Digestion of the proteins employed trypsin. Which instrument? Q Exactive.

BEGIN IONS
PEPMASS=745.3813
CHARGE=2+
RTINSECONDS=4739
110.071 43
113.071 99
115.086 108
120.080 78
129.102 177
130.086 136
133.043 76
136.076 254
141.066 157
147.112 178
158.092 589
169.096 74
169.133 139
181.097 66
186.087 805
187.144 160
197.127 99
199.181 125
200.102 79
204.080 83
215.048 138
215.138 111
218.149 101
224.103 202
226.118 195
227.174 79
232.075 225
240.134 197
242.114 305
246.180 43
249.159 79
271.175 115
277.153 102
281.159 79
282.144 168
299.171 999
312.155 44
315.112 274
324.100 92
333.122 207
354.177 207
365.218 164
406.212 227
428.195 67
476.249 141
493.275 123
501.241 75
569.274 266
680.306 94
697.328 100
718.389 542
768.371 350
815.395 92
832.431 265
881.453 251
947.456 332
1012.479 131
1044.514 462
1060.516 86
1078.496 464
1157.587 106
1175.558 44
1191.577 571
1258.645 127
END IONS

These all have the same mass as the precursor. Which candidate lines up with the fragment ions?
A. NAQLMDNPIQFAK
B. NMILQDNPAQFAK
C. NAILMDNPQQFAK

C
The number of matched b and y ions is 5 for A, 4 for B and 11 for C.

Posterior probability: 90%
Identified fragments:
y1: 147.112
y2: 218.149
y3: 365.218
y4: 493.275
y6: 718.389
y7: 832.431
y8: 947.456
y9: 1078.496
y10: 1191.577
b2: 186.087
b3: 299.171
y1-H2O: 129.102
y1-NH3: 130.086
y4-NH3: 476.249
y7-NH3: 815.395
b3-H2O: 281.159
b3-NH3: 282.144
a2: 158.092
a3: 271.175
internal IL-CO: 199.181
internal PQ: 226.118
internal IL: 227.174
internal PQQ: 354.177
internal PQQF: 501.241
imm F: 120.080